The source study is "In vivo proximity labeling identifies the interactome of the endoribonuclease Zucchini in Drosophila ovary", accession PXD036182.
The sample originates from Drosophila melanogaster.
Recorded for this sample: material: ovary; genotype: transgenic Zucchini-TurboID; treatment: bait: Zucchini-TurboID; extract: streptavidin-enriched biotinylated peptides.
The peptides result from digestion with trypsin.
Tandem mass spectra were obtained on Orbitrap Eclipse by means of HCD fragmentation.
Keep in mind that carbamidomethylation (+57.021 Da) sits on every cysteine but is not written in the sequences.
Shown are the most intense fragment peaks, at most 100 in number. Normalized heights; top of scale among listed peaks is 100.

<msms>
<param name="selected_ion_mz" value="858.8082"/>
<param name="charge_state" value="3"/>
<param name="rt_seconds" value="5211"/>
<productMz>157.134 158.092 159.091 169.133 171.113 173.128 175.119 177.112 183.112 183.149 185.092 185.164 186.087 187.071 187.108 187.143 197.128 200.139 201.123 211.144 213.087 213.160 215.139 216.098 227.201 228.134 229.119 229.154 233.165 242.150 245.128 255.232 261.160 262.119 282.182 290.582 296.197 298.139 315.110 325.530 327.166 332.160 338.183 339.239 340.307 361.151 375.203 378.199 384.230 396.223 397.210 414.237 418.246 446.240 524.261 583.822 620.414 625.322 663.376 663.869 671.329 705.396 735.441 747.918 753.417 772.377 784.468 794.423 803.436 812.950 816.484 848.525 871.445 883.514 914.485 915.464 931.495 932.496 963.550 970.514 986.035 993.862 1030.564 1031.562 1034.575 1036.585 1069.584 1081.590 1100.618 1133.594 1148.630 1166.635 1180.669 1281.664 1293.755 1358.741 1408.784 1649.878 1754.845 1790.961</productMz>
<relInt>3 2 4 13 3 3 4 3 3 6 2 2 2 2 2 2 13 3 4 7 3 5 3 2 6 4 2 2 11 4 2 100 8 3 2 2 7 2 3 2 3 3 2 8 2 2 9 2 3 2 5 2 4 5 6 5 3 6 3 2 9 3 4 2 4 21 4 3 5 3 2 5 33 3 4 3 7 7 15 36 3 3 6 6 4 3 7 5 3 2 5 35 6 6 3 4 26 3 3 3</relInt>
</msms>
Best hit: LFNAPLKPLADLDPVVVTFWYR
ID confidence: 99%
Formula: C126H188N28O30
Monoisotopic mass: 2573.4046 Da
Intensity explained: 56%
Cleavages seen: 15 of 21
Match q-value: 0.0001
Neutral mass: 2573.403 Da
Identified fragments: 175.119 (y(1)) | 338.183 (y(2)) | 524.261 (y(3)) | 671.329 (y(4)) | 772.377 (y(5)) | 871.445 (y(6)) | 970.514 (y(7)) | 1069.584 (y(8)) | 1166.635 (y(9)) | 583.822 (y(9)^2) | 1281.664 (y(10)) | 1790.961 (y(15)) | 1100.618 (y(19)^2) | 261.160 (b(2)) | 375.203 (b(3)) | 446.240 (b(4)) | 784.468 (b(7)) | 1180.669 (b(11)) | 1293.755 (b(12)) | 1408.784 (b(13)) | 753.417 (b(14)^2) | 158.092 (y(1)-NH3) | 1148.630 (y(9)-H2O) | 384.230 (b(7)-NH3^2) | 233.165 (a(2)) | 418.246 (a(4)) | 169.133 (internal PV-CO) | 173.128 (internal VT-CO) | 183.112 (internal VT-H2O) | 183.149 (internal PL-CO) | 185.092 (internal DP-CO) | 186.087 (internal NA) | 187.071 (internal AD) | 197.128 (internal PV) | 201.123 (internal VT) | 211.144 (internal PL) | 213.087 (internal DP) | 229.119 (internal DL) | 262.119 (internal FN) | 282.182 (internal APL) | 296.197 (internal PVV) | 339.239 (internal PLK) | 396.223 (internal NAPL) | 397.210 (internal PLAD) | 620.414 (internal PLKPLA) | 625.322 (internal PLADLD) | 159.091 (imm. W)